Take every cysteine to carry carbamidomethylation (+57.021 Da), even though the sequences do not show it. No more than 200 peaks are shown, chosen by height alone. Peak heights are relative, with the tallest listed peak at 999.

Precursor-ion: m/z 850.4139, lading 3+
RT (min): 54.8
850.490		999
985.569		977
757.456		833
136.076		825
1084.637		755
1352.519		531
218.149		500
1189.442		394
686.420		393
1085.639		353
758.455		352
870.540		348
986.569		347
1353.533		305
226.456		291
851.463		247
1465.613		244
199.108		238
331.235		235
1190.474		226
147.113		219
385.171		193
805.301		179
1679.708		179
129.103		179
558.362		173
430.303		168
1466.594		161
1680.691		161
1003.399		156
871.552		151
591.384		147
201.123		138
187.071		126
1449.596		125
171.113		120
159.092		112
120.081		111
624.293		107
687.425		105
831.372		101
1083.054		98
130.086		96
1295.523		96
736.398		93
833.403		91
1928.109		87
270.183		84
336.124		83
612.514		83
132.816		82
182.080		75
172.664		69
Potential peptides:
#1 GEPTPEDGYAGDYIVDIAQQVIAK	0.99
Modifications: none
Formula: C113H173N27O40
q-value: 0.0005
Observed mass: 2548.220 Da
Peak identities: 129.103 (y1-H2O), 130.086 (y1-NH3), 136.076 (Imm-Y), 147.113 (y1), 171.113 (internal-PT-CO), 187.071 (b2), 199.108 (internal-PT), 201.123 (y2-NH3), 218.149 (y2), 331.235 (y3), 385.171 (b4), 430.303 (y4), 558.362 (y5), 686.420 (y6), 687.425 (y6 isotope), 757.456 (y7), 758.455 (y7 isotope), 870.540 (y8), 985.569 (y9), 986.569 (y9 isotope), 1083.054 (y20 2+), 1084.637 (y10), 1085.639 (y10 isotope), 1352.519 (b13), 1353.533 (b13 isotope), 1465.613 (b14), 1679.708 (b16)

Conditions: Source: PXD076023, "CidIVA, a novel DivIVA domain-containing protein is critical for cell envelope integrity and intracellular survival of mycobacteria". The sample: organism: Mycobacterium smegmatis; material: cell lysate immunoprecipitate; treatment: anti-FLAG pull-down; time: 12 h growth. Protease used: trypsin. The measurements used orbitrap as the mass spectrometer and HCD for fragmentation.